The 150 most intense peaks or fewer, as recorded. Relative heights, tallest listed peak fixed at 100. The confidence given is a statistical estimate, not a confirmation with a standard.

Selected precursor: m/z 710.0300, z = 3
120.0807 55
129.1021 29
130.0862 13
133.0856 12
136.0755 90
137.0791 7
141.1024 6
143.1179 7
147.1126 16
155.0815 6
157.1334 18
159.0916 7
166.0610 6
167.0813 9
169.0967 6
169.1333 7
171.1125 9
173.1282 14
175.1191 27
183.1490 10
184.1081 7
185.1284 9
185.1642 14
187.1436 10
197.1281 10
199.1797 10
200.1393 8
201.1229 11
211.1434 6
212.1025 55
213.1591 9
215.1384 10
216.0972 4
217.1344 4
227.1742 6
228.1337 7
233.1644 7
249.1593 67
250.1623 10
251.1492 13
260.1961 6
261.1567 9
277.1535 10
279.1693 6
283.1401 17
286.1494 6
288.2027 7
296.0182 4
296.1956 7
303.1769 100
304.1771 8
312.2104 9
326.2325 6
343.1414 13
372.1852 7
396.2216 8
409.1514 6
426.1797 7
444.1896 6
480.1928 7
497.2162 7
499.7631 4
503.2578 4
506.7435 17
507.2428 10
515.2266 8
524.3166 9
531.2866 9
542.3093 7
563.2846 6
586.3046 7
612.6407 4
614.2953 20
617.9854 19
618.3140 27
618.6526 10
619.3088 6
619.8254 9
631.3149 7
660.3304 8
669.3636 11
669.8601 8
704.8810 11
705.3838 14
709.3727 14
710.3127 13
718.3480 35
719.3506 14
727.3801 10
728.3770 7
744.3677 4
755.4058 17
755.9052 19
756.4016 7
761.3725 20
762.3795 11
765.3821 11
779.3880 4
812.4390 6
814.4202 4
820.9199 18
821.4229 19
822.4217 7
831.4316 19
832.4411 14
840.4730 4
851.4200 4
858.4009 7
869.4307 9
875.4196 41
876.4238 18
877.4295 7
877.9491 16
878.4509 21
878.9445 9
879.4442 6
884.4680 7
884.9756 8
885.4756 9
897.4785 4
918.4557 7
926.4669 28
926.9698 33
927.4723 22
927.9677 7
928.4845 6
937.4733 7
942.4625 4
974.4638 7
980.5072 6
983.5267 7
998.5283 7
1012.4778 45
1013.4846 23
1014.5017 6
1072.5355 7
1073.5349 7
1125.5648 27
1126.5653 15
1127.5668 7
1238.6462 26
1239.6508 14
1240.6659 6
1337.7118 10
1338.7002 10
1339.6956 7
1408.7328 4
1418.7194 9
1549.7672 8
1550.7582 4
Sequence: LYPNMTAVLLHNTQ[Deamidated]LDQR
Estimated confidence: 0.99
Also possible: none
Intensity explained: 60%
Bonds covered: 15 of 17
Source protein: Polyribonucleotide nucleotidyltransferase 1, mitochondrial (PNPT1, Q8TCS8)
Position in protein: 698-715
Neutral mass: 2127.068 Da
Stretches of unproven order: L1-Y2, L15-D16
Peak identities:
  175.1191 y1
  303.1769 y2
  531.2866 y4
  660.3304 y5
  761.3725 y6
  875.4196 y7
  1012.4778 y8
  506.7435 y8^2
  1125.5648 y9
  563.2846 y9^2
  1238.6462 y10
  619.8254 y10^2
  1337.7118 y11
  669.3636 y11^2
  704.8810 y12^2
  755.4058 y13^2
  820.9199 y14^2
  877.9491 y15^2
  926.4669 y16^2
  617.9854 y16^3
  277.1535 b2
  286.1494 y2-17
  372.1852 y6-18^2
  858.4009 y7-17
  869.4307 y15-17^2
  249.1593 a2
  143.1179 internal AV-28
  171.1125 internal AV
  184.1081 internal PN-28
  185.1642 internal VL-28
  199.1797 internal LL-28
  212.1025 internal PN
  213.1591 internal VL
  216.0972 internal NT
  227.1742 internal LL
  251.1492 internal LH
  343.1414 internal PNM
  444.1896 internal PNMT
  515.2266 internal PNMTA
  614.2953 internal PNMTAV
  136.0755 imm Y
  137.0791 imm Y isotope
  250.1623 a2 isotope
  304.1771 y2 isotope
  507.2428 y8^2 isotope
  618.3140 y16^3 isotope
  618.6526 y16^3 2nd isotope
  669.8601 y11^2 isotope
  705.3838 y12^2 isotope
  755.9052 y13^2 isotope
  756.4016 y13^2 2nd isotope
  762.3795 y6 isotope
  821.4229 y14^2 isotope
  876.4238 y7 isotope
  877.4295 y7 2nd isotope
  878.4509 y15^2 isotope
  926.9698 y16^2 isotope
  927.4723 y16^2 2nd isotope
  927.9677 y16^2 3rd isotope
  1013.4846 y8 isotope
  1126.5653 y9 isotope
  1127.5668 y9 2nd isotope
  1239.6508 y10 isotope

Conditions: The sample was sourced from Homo sapiens. Sample details: run type: fraction series; strain: HEK293; material: cells; dose: 250 µg peptide; fraction: 06. For digestion, trypsin was used. The spectra were recorded with HCD fragmentation.